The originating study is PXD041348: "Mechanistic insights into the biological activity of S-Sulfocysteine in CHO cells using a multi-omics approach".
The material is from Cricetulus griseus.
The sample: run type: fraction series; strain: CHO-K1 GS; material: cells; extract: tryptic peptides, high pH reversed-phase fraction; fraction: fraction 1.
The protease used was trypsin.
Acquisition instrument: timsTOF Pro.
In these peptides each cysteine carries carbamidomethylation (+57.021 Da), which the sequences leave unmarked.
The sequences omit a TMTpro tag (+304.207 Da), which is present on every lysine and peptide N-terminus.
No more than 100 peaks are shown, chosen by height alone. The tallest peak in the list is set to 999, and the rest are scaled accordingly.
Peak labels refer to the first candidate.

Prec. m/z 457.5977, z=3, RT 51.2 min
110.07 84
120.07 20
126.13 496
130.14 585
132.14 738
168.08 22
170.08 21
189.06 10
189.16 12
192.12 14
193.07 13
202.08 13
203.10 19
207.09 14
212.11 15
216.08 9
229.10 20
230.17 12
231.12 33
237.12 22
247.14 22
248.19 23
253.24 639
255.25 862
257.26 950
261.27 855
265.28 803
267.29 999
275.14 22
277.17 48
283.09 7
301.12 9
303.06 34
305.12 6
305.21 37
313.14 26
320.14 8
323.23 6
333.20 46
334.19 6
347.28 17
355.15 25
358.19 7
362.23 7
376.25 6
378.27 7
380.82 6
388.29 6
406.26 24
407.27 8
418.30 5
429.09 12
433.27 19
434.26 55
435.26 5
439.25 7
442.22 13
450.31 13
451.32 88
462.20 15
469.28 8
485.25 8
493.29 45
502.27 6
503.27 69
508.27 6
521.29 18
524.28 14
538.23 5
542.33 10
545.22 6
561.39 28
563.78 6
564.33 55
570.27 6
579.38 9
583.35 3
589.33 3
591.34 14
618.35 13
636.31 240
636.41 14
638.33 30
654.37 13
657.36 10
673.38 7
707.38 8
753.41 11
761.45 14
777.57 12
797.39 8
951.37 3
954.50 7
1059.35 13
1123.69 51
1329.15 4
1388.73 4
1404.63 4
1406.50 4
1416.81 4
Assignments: y1 451.32; y2 579.38; b1 434.26; b2 521.29; b3 636.31; b2-H2O 503.27; a1 406.26; a2 493.29; tag reporter 126.13; tag reporter 130.14; tag reporter 132.14; b1 iso1 435.26
Candidates:
- ESDVGQK | 0.85
Modified residues: only the fixed ones
Calculated monoisotopic mass: 1369.7698 Da
Precursor error: +1.0 ppm
Observed mass: 1369.771 Da
Order not shown by the fragments: V4-G5